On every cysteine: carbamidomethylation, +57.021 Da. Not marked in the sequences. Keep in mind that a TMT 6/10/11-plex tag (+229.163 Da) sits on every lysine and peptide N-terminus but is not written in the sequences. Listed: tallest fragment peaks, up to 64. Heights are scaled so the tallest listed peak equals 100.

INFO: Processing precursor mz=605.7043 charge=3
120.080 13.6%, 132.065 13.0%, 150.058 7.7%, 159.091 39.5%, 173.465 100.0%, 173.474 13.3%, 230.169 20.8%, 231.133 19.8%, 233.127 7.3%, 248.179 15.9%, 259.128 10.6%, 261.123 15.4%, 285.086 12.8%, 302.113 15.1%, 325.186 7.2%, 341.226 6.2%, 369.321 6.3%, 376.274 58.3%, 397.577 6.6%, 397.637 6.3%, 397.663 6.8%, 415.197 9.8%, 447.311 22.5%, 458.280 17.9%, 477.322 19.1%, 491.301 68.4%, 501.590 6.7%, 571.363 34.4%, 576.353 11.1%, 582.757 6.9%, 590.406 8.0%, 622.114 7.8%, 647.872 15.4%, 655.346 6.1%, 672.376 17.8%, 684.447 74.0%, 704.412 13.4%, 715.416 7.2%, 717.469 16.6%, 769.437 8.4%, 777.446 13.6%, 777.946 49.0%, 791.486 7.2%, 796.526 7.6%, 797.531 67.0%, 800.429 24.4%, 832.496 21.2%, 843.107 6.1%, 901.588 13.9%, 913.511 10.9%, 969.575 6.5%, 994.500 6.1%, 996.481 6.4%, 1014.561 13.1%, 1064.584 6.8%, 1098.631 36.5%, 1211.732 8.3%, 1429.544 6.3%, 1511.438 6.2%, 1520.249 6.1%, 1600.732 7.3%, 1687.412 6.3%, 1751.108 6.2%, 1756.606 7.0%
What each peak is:
376.274: y1 +K
491.301: y2 +D
717.469: y4 +LI
832.496: y5 +D
458.280: b2 +EV
571.363: b3 +I
684.447: b4 +L
797.531: b5 +L
1098.631: b7 +WD
415.197: int(LWD)
159.091: imm(W)
230.169: intact tag
Top candidate: EVILLWDLIDK
Match probability: 99%
Could also be: n/a
Modifications: only the fixed ones
Elemental formula: C81[13C]8H145N15[15N]2O22
Calculated mass: 1814.0959 Da
Share of listed intensity explained: 41%
Bonds covered: 8 of 10
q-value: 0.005
Source protein: DNA replication licensing factor MCM2 (CTHT_0063200, G0SEB9)
Position in protein: 412-422
Measured neutral mass: 1814.091 Da

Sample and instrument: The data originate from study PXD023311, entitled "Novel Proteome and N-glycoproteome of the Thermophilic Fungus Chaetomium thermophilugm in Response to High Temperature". Origin (species): Thermochaetoides thermophila. Conditions of this sample: strain: CGMCC 3.17990; material: mycelium; medium: CCM medium; time: 3 days growth; temperature: 30, 50 and 55 °C mixed in one TMT set; fraction: 7. Peptides were generated by digestion with trypsin. MS instrument: Q Exactive Plus | fragmentation: HCD.